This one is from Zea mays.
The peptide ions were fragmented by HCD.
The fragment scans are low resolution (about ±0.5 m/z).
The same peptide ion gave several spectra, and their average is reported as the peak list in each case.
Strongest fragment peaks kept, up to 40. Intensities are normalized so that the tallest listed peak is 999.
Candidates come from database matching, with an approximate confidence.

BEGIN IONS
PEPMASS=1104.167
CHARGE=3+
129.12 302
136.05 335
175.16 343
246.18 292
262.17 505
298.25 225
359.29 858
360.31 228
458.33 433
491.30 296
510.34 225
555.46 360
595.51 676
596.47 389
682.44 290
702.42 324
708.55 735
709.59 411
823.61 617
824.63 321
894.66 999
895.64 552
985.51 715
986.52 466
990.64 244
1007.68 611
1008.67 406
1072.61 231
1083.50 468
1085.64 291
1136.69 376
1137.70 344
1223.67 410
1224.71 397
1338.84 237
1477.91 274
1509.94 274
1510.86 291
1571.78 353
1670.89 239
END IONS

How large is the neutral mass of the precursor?
By the relation M = (m/z − 1.00728) × 3, M is 3309.479 Da.

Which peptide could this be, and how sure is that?
* GPM(ox)GPVFSSLM(ox)YEEDEGNDSELADIHVLAR | firm, 99%

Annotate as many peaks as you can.
y1: 175.16
y2: 246.18
y4: 458.33
y5: 595.51
y5++: 298.25
y6: 708.55
y7: 823.61
y8: 894.66
y9: 1007.68
y11: 1223.67
y12: 1338.84
y14: 1509.94
y29+++: 1085.64
b6: 555.46
b7: 702.42
y9-NH3: 990.64
y3 or b4: 359.29
y10 or b11: 1136.69
immonium Y: 136.05
y6 M+1: 709.59
y7 M+1: 824.63
y8 M+1: 895.64
y9 M+1: 1008.67
y11 M+1: 1224.71
y14 M+1: 1510.86

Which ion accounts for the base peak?
The annotation at m/z 894.66 is y8, which stands for the last 8 residues (ADIHVLAR), charge 1+.